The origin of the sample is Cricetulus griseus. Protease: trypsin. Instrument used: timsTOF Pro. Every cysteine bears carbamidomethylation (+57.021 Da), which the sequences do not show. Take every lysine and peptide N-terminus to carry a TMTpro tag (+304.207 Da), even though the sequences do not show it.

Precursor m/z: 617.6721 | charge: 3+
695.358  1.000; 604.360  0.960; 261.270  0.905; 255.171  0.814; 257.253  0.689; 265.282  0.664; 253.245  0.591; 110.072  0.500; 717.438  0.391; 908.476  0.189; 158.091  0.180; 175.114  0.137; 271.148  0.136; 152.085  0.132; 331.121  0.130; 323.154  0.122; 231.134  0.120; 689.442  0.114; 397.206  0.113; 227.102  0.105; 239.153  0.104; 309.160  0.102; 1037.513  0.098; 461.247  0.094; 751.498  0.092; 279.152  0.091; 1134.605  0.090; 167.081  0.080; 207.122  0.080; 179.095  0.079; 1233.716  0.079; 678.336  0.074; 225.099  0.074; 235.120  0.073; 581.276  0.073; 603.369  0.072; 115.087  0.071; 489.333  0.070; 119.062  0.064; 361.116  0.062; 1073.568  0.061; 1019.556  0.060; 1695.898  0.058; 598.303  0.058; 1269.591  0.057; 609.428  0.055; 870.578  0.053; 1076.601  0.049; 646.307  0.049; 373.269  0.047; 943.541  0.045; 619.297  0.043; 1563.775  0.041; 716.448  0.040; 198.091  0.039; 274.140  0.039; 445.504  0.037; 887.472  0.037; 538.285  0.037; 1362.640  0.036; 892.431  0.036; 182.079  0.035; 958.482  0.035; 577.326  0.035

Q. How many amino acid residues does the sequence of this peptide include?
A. 14 residues.

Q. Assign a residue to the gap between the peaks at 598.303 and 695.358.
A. Spacing 97.055 -> proline (P), residue mass 97.053.

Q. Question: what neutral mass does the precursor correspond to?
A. 1849.994 Da. Working: subtract the proton mass 1.00728 from the m/z, then multiply by 3.

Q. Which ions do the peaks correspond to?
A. 461.247 [y4]; 598.303 [y5]; 695.358 [y6]; 908.476 [y8]; 1037.513 [y9]; 489.333 [b2]; 604.360 [b3]; 717.438 [b4]; 943.541 [b6]; 158.091 [y1-17]; 179.095 [y3-17^2+]; 581.276 [y5-17]; 678.336 [y6-17]; 110.072 [Imm-H]

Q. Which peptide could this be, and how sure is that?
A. AIDIPENVPHSQAR
Confidence: very high, 99%
Alternative assignments: -

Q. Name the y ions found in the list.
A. y4, y5, y6, y8 and y9.